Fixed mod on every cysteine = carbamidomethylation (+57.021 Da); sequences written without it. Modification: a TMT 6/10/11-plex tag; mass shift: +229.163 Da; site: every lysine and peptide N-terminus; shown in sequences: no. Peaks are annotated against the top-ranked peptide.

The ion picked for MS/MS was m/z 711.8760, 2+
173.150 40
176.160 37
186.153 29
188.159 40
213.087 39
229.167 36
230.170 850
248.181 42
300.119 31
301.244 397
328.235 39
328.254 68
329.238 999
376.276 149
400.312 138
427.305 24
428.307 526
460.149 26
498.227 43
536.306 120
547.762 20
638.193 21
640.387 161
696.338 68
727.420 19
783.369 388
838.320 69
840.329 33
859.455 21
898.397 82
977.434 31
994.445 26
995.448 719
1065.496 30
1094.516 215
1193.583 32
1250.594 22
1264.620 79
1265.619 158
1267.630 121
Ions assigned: 329.238 is b1, 230.170 is whole tag, 995.448 is y6, 428.307 is b2, 301.244 is a1, 783.369 is y4, 1094.516 is y7, 640.387 is b4, 376.276 is y1, 400.312 is a2, 536.306 is y2, 898.397 is y5, 696.338 is y3, 498.227 is y6^2+, 213.087 is internal PD, 977.434 is y6-18, 300.119 is internal PDS, 460.149 is internal PDSC, 547.762 is y7^2+, 727.420 is b5
Match: VVPDSCCK 99%
Formula: C54[13C]8H105N13[15N]2O18S2
Monoisotopic mass: 1421.7413 Da
Intensity explained: 84%
Bonds covered: 7 of 7
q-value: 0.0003
From protein: CD151 antigen (CD151, P48509)
Residues the ladder does not order: none

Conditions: The biological material was derived from Homo sapiens. Recorded for this sample: material: lung tissue; clinical group: never-smoker lung adenocarcinoma without EGFR or ALK alteration; extract: tryptic peptides, high-pH reversed-phase fraction, global proteome; fraction: 20. Digestion was done with trypsin. Instrument: Q Exactive; fragmentation: HCD.